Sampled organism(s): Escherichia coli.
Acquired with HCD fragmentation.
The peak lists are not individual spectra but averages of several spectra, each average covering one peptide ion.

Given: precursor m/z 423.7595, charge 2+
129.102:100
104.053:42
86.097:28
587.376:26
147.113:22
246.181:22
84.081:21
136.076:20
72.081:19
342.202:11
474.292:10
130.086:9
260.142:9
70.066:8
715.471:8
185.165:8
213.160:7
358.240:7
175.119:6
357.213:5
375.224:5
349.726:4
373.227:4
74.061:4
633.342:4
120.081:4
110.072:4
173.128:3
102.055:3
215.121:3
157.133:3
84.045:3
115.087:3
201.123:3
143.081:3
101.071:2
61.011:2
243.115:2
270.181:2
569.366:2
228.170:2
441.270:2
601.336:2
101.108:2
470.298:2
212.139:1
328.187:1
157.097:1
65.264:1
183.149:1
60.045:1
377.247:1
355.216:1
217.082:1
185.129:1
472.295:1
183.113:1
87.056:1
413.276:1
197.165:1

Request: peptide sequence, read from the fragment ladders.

The neutral mass of the precursor (m/z 423.7595, 2+) is 845.504 Da.

Stepping through the y ions from the C-terminus, beginning from water plus a proton (19.018):
y1 147.113: +128.095 = K
y2 246.181: +99.068 = V
y3 375.224: +129.043 = E
y4 474.292: +99.068 = V
y5 587.376: +113.084 = L/I
y6 715.471: +128.095 = K
Step from the final y ion to the whole peptide (MH+): 131.04 = M

Here is the b series, read from the N-terminus and starting from a proton (1.007):
b2 260.142: +259.135 = a mass that would fit K + M
b3 373.227: +113.085 = L/I
b4 472.295: +99.068 = V
b5 601.336: +129.041 = E
From the final b ion to the full peptide (MH+, water subtracted): 227.17 = a mass that would fit K + V

MKIVEVK is the matched peptide, and its calculated mass is 845.504 Da. These steps cannot tell L from I.

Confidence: confident
Fragment ions:
y1: 147.113
y2: 246.181
y3: 375.224
y4: 474.292
y5: 587.376
y6: 715.471
y6(2+): 358.240
b2: 260.142
b3: 373.227
b4: 472.295
b5: 601.336
y1-H2O: 129.102
y1-NH3: 130.086
y2-H2O: 228.170
y3-H2O: 357.213
y5-H2O: 569.366
y6-NH3(2+): 349.726
b2-NH3: 243.115
b3-H2O: 355.216
int IV-CO: 185.165
int IV: 213.160
int VEV: 328.187
int IVE: 342.202
int IVEV: 441.270
int KIVE: 470.298
Imm-V: 72.081
Imm-E-H2O: 84.045
Imm-K-NH3: 84.081
Imm-L/I: 86.097
Imm-K: 101.108
Imm-E: 102.055
Imm-M: 104.053